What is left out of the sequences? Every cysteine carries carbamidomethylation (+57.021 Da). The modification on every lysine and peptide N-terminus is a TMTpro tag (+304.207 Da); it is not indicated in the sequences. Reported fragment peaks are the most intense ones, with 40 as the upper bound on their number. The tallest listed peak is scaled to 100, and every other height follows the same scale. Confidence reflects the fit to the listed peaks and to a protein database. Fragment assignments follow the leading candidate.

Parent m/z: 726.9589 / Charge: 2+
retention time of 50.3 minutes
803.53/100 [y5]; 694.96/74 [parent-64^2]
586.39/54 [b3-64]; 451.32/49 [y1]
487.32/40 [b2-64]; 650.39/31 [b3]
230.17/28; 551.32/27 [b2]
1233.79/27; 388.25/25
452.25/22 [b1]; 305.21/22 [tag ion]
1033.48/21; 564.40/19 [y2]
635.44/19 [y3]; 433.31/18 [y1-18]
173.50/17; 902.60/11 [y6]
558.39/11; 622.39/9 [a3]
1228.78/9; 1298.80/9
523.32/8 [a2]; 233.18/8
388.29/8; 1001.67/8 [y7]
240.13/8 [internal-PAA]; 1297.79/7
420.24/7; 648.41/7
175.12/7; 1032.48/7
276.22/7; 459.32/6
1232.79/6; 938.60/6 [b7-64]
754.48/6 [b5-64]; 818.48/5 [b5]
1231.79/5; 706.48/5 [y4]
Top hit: M(ox)VVPAALK
Est. probability: 99%
Chemical formula: C54[13C]14H119N11[15N]4O16S | Explained intensity: 71% | Bonds covered: 7 of 7 | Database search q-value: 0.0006 | Measured neutral mass: 1451.903 Da | Order taken from the database: none

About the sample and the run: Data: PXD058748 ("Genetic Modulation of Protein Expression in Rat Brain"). The sample under study is from Rattus norvegicus. The digesting enzyme was trypsin. Data were collected with HCD fragmentation on Orbitrap Fusion.